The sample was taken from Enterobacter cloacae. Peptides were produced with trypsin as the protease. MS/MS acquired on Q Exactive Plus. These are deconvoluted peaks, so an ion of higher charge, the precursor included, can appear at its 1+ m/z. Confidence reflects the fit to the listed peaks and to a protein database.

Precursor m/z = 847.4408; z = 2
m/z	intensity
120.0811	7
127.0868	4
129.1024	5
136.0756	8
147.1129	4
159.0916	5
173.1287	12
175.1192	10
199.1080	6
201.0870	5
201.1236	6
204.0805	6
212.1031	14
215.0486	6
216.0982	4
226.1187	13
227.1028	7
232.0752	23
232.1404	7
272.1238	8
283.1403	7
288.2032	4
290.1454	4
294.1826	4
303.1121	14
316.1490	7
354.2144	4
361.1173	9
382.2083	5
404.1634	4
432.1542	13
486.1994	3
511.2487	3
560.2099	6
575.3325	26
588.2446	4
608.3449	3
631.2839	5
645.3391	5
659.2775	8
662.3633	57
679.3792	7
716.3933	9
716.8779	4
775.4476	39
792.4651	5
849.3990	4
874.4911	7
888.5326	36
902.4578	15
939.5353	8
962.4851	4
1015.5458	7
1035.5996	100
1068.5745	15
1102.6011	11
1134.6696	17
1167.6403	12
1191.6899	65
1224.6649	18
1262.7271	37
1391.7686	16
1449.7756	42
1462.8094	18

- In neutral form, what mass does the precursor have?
  (m/z − 1.00728) × 2 = 1692.867 Da.

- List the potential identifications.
  AC(cam)AEAGVFLISPFVGR, very strong

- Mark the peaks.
    1035.5996 y9
  1191.6899 y11
  662.3633 y6
  775.4476 y7
  1262.7271 y12
  888.5326 y8
  575.3325 y5
  232.0752 b2
  1462.8094 y14
  1134.6696 y10
  1391.7686 y13
  303.1121 b3
  432.1542 b4
  173.1287 internal IS-CO
  175.1192 y1
  361.1173 internal C(cam)AE
  272.1238 internal AEA
  659.2775 b7
  232.1404 y2
  120.0811 immonium F
  560.2099 b6
  201.1236 internal IS
  204.0805 a2
  631.2839 a7
  645.3391 y6-NH3
  201.0870 internal AE
  404.1634 a4

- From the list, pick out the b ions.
  b2, b3, b4, b6 and b7.

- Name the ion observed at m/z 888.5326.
  The peak at m/z 888.5326 is assigned to y8, which represents the last 8 residues (LISPFVGR), charge 1+.

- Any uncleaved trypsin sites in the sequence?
  No.